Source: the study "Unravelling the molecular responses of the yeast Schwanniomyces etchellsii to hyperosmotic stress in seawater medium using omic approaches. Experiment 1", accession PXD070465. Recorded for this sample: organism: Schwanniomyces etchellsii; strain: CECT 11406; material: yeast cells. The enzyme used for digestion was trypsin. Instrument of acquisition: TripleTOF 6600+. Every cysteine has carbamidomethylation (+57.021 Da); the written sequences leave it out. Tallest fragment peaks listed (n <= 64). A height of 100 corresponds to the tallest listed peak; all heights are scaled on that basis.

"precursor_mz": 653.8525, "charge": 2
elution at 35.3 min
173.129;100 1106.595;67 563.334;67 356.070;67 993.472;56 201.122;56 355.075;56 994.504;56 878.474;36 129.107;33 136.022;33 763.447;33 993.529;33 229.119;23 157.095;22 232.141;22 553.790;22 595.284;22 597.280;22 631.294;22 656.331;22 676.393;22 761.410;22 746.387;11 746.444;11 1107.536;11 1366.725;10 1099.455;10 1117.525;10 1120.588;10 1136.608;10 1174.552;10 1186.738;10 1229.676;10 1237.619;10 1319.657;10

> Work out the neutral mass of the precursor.
M = (m/z − 1.00728) × 2 = 1305.690 Da.

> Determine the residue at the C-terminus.
R, that is, arginine.

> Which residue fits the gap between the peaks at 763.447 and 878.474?
The residue matching the gap of 115.027 is aspartate (D), residue mass 115.027.

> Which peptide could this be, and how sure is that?
#1 SLLDDSLAFIGR (secure)

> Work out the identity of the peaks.
y2 232.141, y5 563.334, y7 763.447, y8 878.474, y10 1106.595, y10^2+ 553.790, b2 201.122, b6 631.294, a2 173.129, internal LD 229.119

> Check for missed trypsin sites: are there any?
No missed cleavages.

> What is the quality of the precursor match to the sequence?
theoretical_mz=653.8537; error=-1.8 ppm.

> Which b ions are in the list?
b2 and b6.